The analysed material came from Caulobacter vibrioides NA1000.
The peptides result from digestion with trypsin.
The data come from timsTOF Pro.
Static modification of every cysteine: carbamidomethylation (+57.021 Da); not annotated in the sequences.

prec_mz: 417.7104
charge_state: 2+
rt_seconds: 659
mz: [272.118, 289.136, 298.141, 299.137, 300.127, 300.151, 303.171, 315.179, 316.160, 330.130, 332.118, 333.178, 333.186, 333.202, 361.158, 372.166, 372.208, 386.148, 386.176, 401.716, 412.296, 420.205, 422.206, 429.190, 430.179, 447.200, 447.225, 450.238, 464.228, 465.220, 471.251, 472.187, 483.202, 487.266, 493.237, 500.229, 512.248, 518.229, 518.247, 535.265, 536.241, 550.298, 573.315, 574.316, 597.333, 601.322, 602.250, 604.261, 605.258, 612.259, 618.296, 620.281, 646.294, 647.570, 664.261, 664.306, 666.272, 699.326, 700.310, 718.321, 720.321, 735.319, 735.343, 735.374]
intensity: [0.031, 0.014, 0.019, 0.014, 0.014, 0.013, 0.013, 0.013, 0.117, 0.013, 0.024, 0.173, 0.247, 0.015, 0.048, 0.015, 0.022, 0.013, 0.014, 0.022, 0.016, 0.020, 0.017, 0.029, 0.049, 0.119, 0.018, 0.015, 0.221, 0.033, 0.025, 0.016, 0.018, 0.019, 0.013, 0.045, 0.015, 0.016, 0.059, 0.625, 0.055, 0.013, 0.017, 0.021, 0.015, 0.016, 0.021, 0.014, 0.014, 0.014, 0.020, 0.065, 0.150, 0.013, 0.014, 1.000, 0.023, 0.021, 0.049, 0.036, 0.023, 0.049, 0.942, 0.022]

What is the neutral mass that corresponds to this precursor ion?
833.406 Da, obtained as 2 × (m/z − 1.00728).

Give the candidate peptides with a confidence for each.
  VAEAMGTR: secure

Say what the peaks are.
664.306 y6 | 735.343 y7 | 535.265 y5 | 333.186 y3 | 464.228 y4 | 646.294 y6-H2O | 447.200 y4-NH3 | 316.160 y3-NH3 | 718.321 y7-NH3 | 300.151 b3 | 315.179 y3-H2O

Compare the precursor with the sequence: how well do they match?
The computed m/z is 417.7105; the error is therefore -0.3 ppm.

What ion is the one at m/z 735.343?
Ion y7 is the peak at m/z 735.343: the last 7 residues (AEAMGTR), charge 1+.

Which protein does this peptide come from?
UDP-glucose 6-dehydrogenase (CCNA_02465, A0A0H3C9U8), residues 303 to 310 (not unique: other genes encoding it, 1).

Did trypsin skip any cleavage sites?
Count: 0.